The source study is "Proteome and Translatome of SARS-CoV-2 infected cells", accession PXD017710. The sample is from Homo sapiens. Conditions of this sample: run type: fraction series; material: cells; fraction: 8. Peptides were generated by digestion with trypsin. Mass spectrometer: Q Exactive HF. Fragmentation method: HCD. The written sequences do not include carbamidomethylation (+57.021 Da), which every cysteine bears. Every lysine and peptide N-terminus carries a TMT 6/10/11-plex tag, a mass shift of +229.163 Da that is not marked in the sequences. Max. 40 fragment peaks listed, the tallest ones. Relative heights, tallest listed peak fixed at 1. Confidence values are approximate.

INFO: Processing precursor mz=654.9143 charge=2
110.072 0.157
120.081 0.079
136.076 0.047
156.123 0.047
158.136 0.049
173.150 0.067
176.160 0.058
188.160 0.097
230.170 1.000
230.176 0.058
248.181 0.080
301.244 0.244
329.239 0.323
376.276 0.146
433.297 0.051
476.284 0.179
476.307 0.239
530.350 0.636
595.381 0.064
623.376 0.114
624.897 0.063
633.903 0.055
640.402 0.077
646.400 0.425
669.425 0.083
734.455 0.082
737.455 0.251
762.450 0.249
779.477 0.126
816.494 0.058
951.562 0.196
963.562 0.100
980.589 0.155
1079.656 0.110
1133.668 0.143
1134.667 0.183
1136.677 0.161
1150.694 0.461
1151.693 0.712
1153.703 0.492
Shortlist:
1. VFFRPGK [99%]
Mods: only the fixed ones
Formula: C58[13C]8H103N13[15N]2O12
Calculated monoisotopic mass: 1307.8120 Da
Matched intensity: 52%
Backbone bonds with an ion: 6 of 6
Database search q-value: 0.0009
Protein: Unconventional myosin-VI (MYO6, Q9UM54)
Position in protein: 756-762
Order taken from the database: none
Annotation:
110.072 0.157 "unknown"
120.081 0.079 "imm. F"
136.076 0.047 "unknown"
156.123 0.047 "unknown"
158.136 0.049 "unknown"
173.150 0.067 "unknown"
176.160 0.058 "unknown"
188.160 0.097 "unknown"
230.170 1.000 "intact tag"
230.176 0.058 "unknown"
248.181 0.080 "unknown"
301.244 0.244 "a1"
329.239 0.323 "b1"
376.276 0.146 "y1"
433.297 0.051 "y2"
476.284 0.179 "unknown"
476.307 0.239 "b2"
530.350 0.636 "y3"
595.381 0.064 "a3"
623.376 0.114 "b3"
624.897 0.063 "unknown"
633.903 0.055 "unknown"
640.402 0.077 "unknown"
646.400 0.425 "prec-NH3²⁺"
669.425 0.083 "y4-NH3"
734.455 0.082 "unknown"
737.455 0.251 "unknown"
762.450 0.249 "b4-NH3"
779.477 0.126 "b4"
816.494 0.058 "y5-NH3"
951.562 0.196 "unknown"
963.562 0.100 "y6-NH3"
980.589 0.155 "y6"
1079.656 0.110 "unknown"
1133.668 0.143 "unknown"
1134.667 0.183 "unknown"
1136.677 0.161 "unknown"
1150.694 0.461 "unknown"
1151.693 0.712 "unknown"
1153.703 0.492 "unknown"